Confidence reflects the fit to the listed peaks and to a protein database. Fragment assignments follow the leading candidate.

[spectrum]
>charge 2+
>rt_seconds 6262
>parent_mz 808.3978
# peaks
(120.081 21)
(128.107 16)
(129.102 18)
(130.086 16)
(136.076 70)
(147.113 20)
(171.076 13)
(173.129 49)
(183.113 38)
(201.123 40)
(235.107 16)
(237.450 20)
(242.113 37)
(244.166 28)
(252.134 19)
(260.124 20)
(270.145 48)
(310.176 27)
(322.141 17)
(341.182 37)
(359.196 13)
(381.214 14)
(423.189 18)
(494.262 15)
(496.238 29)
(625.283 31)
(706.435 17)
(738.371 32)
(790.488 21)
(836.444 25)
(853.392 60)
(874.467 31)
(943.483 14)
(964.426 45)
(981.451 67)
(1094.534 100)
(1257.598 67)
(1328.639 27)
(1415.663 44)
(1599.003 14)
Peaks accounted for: 147.113 is y1 +K; 310.176 is y2 +Y; 381.214 is y3 +A; 496.238 is y4 +D; 625.283 is y5 +E; 738.371 is y6 +I; 853.392 is y7 +D; 981.451 is y8 +Q; 1094.534 is y9 +L; 1257.598 is y10 +Y; 1328.639 is y11 +A; 1415.663 is y12 +S; 201.123 is b2 +VT; 359.196 is b4 +SA; 129.102 is y1-18; 130.086 is y1-17; 964.426 is y8-17; 183.113 is b2-18; 270.145 is b3-18; 341.182 is b4-18; 173.129 is a2; 235.107 is int. AY; 242.113 is int. TSA-18; 260.124 is int. TSA; 322.141 is int. SAY; 423.189 is int. TSAY; 136.076 is imm Y
First choice: VTSAYLQDIEDAYK
Reliability: 99%
PTMs: none | Molecular formula: C72H110N16O26 | Precursor mass error: +2.1 ppm

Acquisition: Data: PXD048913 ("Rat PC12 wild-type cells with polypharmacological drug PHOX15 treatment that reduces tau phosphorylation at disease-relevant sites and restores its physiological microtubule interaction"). The sample analysed here came from Rattus norvegicus. Digestion of the proteins employed trypsin. Data were collected on Q Exactive.